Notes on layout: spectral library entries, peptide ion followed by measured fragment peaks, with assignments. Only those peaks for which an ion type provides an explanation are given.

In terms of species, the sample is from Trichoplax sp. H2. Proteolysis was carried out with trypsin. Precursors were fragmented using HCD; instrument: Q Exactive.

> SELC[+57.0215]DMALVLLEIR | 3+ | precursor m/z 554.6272
175.118:529 y1
217.081:107 b2
243.134:107 EL internal
271.174:148 y2-NH3
288.202:546 y2
330.167:97 b3
417.243:519 y3
530.327:572 y4
643.409:999 y5
742.475:206 y6
807.296:192 b7
920.385:117 b8
Estimated probability: 99%